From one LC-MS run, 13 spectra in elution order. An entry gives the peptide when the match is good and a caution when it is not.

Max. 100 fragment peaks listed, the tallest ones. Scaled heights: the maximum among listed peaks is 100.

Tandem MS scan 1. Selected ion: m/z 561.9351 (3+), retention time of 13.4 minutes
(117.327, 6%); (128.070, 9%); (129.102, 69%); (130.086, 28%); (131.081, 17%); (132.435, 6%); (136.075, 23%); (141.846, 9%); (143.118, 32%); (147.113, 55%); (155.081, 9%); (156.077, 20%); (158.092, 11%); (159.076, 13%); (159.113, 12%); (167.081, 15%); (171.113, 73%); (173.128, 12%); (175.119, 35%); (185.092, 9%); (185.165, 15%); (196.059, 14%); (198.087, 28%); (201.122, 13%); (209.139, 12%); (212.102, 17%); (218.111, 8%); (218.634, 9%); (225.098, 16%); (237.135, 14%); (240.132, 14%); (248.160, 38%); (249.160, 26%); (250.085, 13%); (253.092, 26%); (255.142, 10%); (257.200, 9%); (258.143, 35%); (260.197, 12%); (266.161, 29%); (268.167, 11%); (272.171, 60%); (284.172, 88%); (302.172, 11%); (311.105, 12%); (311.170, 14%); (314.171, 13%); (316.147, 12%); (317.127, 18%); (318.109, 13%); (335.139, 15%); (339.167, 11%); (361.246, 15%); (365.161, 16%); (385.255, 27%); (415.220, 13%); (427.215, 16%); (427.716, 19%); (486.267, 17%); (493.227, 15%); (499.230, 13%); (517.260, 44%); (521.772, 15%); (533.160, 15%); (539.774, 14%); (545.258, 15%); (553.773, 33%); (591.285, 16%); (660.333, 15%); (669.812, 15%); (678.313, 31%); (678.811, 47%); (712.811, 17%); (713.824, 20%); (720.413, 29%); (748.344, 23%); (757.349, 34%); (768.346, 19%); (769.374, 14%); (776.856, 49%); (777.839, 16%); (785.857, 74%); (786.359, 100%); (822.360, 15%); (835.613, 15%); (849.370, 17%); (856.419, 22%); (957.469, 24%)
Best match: LGSASSSHTSIQEN[+0.9840]HK
Probability correct: 85%
Alternative assignments: LGSASSSHTSIQ[+0.9840]ENHK (10%)
The site of the modification is ambiguous.
Molecular formula: C68H110N22O28
Bonds covered: 10 of 15
Protein: Calcium/calmodulin-dependent protein kinase type IV (Camk4, P08414)
Annotated peaks for the first candidate:
147.11 y1
284.17 y2
769.37 y6
856.42 y7
957.47 y8
591.29 y10^2
678.31 y12^2
713.82 y13^2
757.35 y14^2
785.86 y15^2
171.11 b2
258.14 b3
129.10 y1-H2O
130.09 y1-NH3
266.16 y2-H2O
669.81 y12-NH3^2
748.34 y14-H2O^2
776.86 y15-H2O^2
240.13 b3-H2O
311.17 b4-H2O
143.12 a2
302.17 internal TSI
678.81 y12^2+i
786.36 y15^2+i

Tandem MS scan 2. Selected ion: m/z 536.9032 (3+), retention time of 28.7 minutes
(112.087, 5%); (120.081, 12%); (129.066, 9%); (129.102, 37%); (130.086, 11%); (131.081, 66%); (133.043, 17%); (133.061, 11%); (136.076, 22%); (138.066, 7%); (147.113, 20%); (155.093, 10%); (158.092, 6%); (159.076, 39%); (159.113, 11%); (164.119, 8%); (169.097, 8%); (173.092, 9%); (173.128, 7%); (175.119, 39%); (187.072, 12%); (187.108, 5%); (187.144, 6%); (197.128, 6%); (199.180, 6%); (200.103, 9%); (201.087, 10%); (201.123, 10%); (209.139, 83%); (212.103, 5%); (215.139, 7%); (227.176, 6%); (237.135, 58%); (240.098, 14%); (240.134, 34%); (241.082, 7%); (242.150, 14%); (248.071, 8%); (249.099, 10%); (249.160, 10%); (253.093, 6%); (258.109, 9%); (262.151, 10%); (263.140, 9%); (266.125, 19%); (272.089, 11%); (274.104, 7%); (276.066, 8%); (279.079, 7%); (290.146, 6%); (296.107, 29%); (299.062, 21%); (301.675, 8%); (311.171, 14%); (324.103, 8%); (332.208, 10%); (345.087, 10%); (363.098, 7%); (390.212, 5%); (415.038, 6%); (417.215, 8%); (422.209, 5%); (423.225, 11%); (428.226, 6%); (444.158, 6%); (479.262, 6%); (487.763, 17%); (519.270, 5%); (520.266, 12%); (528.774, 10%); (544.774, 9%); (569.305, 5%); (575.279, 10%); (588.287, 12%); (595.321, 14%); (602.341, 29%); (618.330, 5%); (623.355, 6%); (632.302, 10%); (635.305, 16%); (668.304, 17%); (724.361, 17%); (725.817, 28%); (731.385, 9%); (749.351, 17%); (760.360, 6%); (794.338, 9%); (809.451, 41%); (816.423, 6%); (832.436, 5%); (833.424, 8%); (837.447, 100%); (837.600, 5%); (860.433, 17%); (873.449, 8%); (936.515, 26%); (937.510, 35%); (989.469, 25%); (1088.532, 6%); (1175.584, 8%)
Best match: SADC[+57.0215]SVEEEPW[+15.9949]KR
Probability correct: 70%
Alternative assignments: SADC[+57.0215]SVEEEP[+15.9949]WKR (5%); something else (25%)
The site of the modification is ambiguous.
Annotated peaks for the first candidate:
175.12 y1
602.34 y4
301.68 y4^2
731.39 y5
860.43 y6
989.47 y7
1088.53 y8
544.77 y8^2
588.29 y9^2
668.30 y10^2
725.82 y11^2
159.08 b2
274.10 b3
158.09 y1-NH3
131.08 a2
345.09 internal DC[+57.0215]S-H2O
363.10 internal DC[+57.0215]S
112.09 immonium R-NH3
133.04 immonium C(cam)

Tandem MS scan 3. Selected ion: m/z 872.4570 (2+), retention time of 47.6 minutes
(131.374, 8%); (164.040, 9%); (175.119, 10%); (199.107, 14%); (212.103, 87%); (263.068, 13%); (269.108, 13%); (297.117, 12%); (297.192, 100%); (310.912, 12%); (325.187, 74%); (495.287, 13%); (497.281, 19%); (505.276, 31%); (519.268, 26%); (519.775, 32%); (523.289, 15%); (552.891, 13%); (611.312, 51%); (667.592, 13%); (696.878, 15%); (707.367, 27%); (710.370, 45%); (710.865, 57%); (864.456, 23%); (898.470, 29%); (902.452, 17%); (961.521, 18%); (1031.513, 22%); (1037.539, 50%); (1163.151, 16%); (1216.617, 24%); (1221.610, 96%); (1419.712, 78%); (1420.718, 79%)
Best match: PGGLPTPSPGPTTSPGPAR
Probability correct: 90%
Alternative assignments: none
Molecular formula: C76H122N22O25
Bonds covered: 6 of 18
Protein: Tetratricopeptide repeat protein 9B (Ttc9b, Q9D6E4)
Annotated peaks:
175.12 y1
497.28 y5
1037.54 y11
519.27 y11^2
1221.61 y13
611.31 y13^2
1419.71 y15
710.37 y15^2
212.10 b3
325.19 b4
523.29 b6
707.37 b8
505.28 b6-H2O
297.19 a4
199.11 internal PT
519.78 y11^2+i
710.87 y15^2+i
1420.72 y15+i

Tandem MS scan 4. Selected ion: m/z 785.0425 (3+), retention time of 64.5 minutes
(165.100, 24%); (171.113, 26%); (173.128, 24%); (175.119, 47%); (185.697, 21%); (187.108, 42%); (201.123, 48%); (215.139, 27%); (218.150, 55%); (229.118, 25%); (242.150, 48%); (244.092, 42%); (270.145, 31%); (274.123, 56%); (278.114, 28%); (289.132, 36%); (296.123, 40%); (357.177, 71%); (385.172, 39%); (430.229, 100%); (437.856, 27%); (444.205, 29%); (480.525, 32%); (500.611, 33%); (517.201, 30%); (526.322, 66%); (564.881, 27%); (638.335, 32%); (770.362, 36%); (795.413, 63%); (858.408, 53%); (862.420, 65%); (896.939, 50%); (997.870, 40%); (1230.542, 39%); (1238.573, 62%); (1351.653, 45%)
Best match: IC[+57.0215]DQISDAVLDAHLQ[+0.9840]QDPDAK
Probability correct: 45%
Alternative assignments: IC[+57.0215]DQISDAVLDAHLQQ[+0.9840]DPDAK (40%); something else (15%)
The site of the modification is ambiguous.
Protein: S-adenosylmethionine synthase isoform type-2 (Mat2a, Q3THS6)
Annotated peaks for the first candidate:
218.15 y2
430.23 y4
1238.57 y11
1351.65 y12
862.42 y16^2
274.12 b2
517.20 b4
201.12 y2-NH3
357.18 internal DQI

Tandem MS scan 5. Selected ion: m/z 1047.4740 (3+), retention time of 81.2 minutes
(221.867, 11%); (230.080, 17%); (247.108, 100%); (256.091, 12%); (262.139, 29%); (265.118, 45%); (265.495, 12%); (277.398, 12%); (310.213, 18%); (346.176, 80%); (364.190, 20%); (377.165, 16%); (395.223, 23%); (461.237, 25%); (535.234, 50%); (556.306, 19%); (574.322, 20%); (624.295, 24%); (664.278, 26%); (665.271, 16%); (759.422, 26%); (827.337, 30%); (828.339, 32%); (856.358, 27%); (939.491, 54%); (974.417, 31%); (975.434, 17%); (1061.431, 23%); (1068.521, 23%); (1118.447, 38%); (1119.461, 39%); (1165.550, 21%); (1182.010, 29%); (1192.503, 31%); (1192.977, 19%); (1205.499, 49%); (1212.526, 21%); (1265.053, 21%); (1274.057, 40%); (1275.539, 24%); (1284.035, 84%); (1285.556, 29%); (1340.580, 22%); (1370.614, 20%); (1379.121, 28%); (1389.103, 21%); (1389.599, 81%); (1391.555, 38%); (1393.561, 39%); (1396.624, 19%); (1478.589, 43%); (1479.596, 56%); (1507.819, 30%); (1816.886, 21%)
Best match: YTVPLPSPVQDSENLSGESGSFYEGTDDK, carrying a sodium ion in place of a proton (+21.982 Da) at an undetermined site
Probability correct: 90%
Alternative assignments: none
Protein: Microtubule-associated protein 2 (Map2, P20357)
Annotated peaks:
262.14 y2
377.17 y3
535.23 y5
664.28 y6
827.34 y7
974.42 y8
1061.43 y9
1118.45 y10
1205.50 y11
1391.56 y13
1478.59 y14
1284.04 y24^2
1340.58 y25^2
1389.10 y26^2
265.12 b2
364.19 b3
461.24 b4
574.32 b5
1275.54 y24-NH3^2
247.11 b2-H2O
346.18 b3-H2O
556.31 b5-H2O
310.21 internal VPL
828.34 y7+i
1479.60 y14+i

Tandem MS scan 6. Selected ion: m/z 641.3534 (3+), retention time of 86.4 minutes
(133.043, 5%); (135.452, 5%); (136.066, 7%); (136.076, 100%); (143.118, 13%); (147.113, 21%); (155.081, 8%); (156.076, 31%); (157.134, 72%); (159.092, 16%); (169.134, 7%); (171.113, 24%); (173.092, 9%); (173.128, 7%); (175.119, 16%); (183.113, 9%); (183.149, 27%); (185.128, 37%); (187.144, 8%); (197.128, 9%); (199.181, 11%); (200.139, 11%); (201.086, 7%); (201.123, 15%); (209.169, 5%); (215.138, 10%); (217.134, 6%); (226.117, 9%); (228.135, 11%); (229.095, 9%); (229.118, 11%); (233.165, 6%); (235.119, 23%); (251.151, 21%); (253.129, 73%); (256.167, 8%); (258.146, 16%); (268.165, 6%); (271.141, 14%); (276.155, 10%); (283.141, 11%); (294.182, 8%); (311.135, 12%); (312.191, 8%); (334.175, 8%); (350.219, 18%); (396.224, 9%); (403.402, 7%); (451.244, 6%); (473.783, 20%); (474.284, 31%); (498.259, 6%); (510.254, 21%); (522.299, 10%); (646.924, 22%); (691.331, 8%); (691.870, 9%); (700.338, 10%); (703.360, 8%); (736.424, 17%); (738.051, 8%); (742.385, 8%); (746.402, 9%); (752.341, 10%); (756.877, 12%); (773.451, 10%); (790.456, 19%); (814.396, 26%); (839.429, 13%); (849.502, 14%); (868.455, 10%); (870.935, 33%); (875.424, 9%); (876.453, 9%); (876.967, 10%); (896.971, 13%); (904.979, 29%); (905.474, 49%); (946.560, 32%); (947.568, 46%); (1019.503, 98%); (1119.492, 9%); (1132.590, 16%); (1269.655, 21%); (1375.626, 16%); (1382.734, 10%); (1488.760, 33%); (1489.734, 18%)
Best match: IGNGVVIHLPGLFEEAEK
Probability correct: 99%
Alternative assignments: none
Molecular formula: C88H140N22O26
Bonds covered: 9 of 17
Annotated peaks:
147.11 y1
276.16 y2
752.34 y6
1019.50 y9
510.25 y9^2
1132.59 y10
1269.66 y11
1382.73 y12
691.87 y12^2
904.98 y17^2
171.11 b2
790.46 b8
258.15 y2-H2O
522.30 b6-H2O
143.12 a2
229.10 internal GNG
256.17 internal GVV
268.17 internal LPG
271.14 internal NGV
350.22 internal VIH
905.47 y17^2+i

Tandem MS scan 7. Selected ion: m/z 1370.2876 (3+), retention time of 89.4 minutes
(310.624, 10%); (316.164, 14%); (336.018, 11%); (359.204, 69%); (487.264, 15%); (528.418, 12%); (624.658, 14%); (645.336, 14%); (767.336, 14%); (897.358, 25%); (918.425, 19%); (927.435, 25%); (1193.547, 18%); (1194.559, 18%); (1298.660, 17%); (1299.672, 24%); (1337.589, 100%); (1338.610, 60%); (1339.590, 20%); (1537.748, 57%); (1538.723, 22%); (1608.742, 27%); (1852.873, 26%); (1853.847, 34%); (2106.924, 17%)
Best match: M[+15.9949]YTDIQEPMLNAAQEQFGGNPFATVGSSSTSGEGTQPSR at M+2
Probability correct: 35%
Alternative assignments: M[+15.9949]YTDIQEPMLN[+0.9840]AAQEQFGGNPFATVGSSSTSGEGTQPSR at M+1 (10%); M[+15.9949]YTDIQEPMLNAAQEQFGGN[+0.9840]PFATVGSSSTSGEGTQPSR at M+1 (5%); something else (50%)
The 1 Da shift has two readings: isotope or deamidation.
Annotated peaks for the first candidate:
359.20 y3
487.26 y4
645.34 y6
918.43 y9
1193.55 y12
1337.59 y14
1608.74 y17
1852.87 y19
897.36 b7
316.16 internal PFA
1194.56 y12+i

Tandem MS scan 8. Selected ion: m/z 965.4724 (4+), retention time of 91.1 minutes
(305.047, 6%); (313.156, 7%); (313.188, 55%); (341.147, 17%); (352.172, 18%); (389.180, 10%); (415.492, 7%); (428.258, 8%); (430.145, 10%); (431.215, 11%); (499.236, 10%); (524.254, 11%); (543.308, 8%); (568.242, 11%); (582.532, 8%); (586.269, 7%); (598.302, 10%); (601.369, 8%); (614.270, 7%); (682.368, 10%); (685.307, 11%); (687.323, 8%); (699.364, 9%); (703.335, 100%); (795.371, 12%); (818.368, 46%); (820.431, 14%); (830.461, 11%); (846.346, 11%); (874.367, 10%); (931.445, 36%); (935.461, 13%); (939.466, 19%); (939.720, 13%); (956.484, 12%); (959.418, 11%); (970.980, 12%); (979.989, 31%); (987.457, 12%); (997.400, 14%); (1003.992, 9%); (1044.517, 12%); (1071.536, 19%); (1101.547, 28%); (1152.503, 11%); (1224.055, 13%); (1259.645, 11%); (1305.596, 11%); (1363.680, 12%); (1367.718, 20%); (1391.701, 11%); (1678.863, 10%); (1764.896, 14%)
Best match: NVVPIC[+57.0215]QPSAGVHIVM[+15.9949]PGYYSPENMGLLDPATSDGR at M+1
Probability correct: 20%
Alternative assignments: NVVPIC[+57.0215]QPSAGVHIVMPGYYSPENM[+15.9949]GLLDPATSDGR at M+1 (20%); NVVPIC[+57.0215]QPSAGVHIVMP[+15.9949]GYYSPENMGLLDPATSDGR at M+1 (5%); something else (55%)
The site of the modification is ambiguous.
Annotated peaks for the first candidate:
703.34 y7
352.17 y7^2
818.37 y8
931.45 y9
1044.52 y10
1101.55 y11
313.19 b3
341.15 internal PEN
499.24 internal PIC[+57.0215]Q
568.24 internal PGYYS

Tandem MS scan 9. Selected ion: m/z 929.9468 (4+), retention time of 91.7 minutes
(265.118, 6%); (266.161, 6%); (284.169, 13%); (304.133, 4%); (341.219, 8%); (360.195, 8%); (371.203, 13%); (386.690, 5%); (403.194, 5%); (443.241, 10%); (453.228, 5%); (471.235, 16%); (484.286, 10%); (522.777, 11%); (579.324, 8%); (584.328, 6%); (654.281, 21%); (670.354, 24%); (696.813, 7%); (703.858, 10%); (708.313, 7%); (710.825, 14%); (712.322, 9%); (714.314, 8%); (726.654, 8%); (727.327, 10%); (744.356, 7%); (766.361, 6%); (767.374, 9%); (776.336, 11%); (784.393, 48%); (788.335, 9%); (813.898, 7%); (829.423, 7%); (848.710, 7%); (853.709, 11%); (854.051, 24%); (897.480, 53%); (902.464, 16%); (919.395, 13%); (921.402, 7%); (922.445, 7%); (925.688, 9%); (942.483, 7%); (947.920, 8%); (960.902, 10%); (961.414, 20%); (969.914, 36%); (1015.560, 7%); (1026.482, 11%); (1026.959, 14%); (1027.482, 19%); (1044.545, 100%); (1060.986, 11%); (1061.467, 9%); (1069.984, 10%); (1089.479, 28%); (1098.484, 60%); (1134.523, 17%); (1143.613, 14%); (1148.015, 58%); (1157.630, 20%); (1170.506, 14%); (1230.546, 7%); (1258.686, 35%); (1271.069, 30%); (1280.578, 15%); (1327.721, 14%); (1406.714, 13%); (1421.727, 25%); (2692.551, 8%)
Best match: VFSHPQDC[+57.0215]AQHLMNGDTLSGVYTIFLNGELSHK at M+1
Probability correct: 99%
Alternative assignments: none
Molecular formula: C163H247N45O51S2
Bonds covered: 19 of 32
Protein: Tenascin-R (Tnr, Q8BYI9)
Annotated peaks:
284.17 y2
371.20 y3
484.29 y4
670.35 y6
784.39 y7
897.48 y8
1044.55 y9
522.78 y9^2
1157.63 y10
579.32 y10^2
1258.69 y11
1421.73 y12
471.24 b4
1170.51 b10
654.28 b11^2
710.83 b12^2
776.34 b13^2
919.40 b16^2
969.91 b17^2
1069.98 b19^2
1098.48 b20^2
1148.02 b21^2
853.71 b23^3
266.16 y2-H2O
767.37 y7-NH3
453.23 b4-H2O
960.90 b17-H2O^2
961.41 b17-NH3^2
1061.47 b19-NH3^2
1089.48 b20-H2O^2
1271.07 b23-H2O^2
443.24 a4
265.12 internal YT
854.05 b23^3+i

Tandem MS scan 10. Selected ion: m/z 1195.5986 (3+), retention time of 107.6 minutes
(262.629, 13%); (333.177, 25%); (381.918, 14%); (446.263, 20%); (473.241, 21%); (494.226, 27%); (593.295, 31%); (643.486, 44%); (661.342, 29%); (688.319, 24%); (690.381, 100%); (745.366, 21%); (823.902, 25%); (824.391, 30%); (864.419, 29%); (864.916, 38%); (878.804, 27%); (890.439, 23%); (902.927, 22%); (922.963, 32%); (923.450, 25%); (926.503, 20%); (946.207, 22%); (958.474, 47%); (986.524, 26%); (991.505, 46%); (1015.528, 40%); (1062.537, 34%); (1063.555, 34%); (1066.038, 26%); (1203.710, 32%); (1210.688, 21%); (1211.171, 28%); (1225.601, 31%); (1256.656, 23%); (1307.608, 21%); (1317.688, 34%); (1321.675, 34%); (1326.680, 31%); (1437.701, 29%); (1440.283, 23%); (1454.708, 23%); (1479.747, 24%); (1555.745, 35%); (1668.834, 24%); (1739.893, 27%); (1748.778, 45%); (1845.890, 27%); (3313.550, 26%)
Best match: VKVENHYDFQDIASVVALTQTYATAEPFIDAK at M+1
Probability correct: 25%
Alternative assignments: VKVEN[+0.9840]HYDFQDIASVVALTQTYATAEPFIDAK (20%); VKVENHYDFQ[+0.9840]DIASVVALTQTYATAEPFIDAK (10%); something else (45%)
Annotated peaks for the first candidate:
333.18 y3
446.26 y4
690.38 y6
991.51 y9
1062.54 y10
1225.60 y11
1326.68 y12
1454.71 y13
1555.75 y14
1668.83 y15
1739.89 y16
688.32 b11^2
823.90 b14^2
922.96 b16^2
958.47 b17^2
1437.70 y13-NH3
864.42 b15-H2O^2
864.92 b15-NH3^2
473.24 internal PFID
494.23 internal TQTY

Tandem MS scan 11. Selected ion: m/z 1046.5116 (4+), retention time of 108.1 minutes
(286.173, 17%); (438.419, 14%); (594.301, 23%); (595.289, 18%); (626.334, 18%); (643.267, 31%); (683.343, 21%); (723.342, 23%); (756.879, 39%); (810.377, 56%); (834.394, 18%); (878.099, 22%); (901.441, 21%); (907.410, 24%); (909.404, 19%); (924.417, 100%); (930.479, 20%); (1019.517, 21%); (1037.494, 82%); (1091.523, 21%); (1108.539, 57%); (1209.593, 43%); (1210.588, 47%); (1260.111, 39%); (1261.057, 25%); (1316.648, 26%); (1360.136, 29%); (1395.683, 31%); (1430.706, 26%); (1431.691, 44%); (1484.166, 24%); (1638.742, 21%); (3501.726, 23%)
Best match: AALPSHVVTM[+15.9949]LDNFPTN[+0.9840]LHPMSQLSAAITALNSESNFAR
Probability correct: 55%
Alternative assignments: AALPSHVVTM[+15.9949]LDNFPTNLHPMSQ[+0.9840]LSAAITALNSESNFAR (20%); something else (25%)
The site of the modification is ambiguous.
Annotated peaks for the first candidate:
594.30 y5
723.34 y6
810.38 y7
924.42 y8
1037.49 y9
1108.54 y10
1209.59 y11
626.33 b12^2
683.34 b13^2
756.88 b14^2
1260.11 b23^2
1316.65 b24^2
878.10 b24^3
1395.68 b26^2
1091.52 y10-NH3
286.17 internal AIT
1210.59 y11+i

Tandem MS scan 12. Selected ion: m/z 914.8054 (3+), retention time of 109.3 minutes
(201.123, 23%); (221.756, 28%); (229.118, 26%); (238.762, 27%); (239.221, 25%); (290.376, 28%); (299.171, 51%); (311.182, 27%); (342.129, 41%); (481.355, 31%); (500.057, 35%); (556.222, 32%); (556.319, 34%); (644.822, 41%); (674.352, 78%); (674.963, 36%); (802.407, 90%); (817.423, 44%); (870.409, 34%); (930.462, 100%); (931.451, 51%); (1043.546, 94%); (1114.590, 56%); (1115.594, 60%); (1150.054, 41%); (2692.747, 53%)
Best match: LANVFEQPIVEQMQAIQQAEEGLR at M+1
Probability correct: 80%
Alternative assignments: something else (20%)
Annotated peaks:
930.46 y8
1043.55 y9
1114.59 y10
299.17 b3
674.35 b6
802.41 b7
1115.59 y10+i

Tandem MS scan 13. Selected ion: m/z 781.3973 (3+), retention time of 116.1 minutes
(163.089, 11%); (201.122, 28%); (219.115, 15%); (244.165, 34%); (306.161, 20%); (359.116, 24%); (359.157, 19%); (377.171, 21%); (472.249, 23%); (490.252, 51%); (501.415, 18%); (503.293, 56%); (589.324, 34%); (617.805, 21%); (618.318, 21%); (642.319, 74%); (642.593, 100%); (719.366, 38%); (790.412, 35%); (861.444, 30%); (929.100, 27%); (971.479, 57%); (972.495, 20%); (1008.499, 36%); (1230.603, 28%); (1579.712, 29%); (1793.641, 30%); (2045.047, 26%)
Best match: DQDLNTYSLLAVFAATDGGITR at M+1
Probability correct: 85%
Alternative assignments: something else (15%)
Molecular formula: C102H161N27O36
Bonds covered: 7 of 21
Protein: Voltage-dependent calcium channel subunit alpha-2/delta-2 (Cacna2d2, Q6PHS9)
Annotated peaks:
503.29 y5
618.32 y6
719.37 y7
790.41 y8
861.44 y9
1008.50 y10
359.12 b3
359.16 internal AATD

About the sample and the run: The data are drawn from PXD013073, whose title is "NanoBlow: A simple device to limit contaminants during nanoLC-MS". organism=Mus musculus. Conditions of this sample: material: brain tryptic digest; dose: 100 ng peptide injected. enzyme=trypsin. Run on Q Exactive, fragmented with HCD.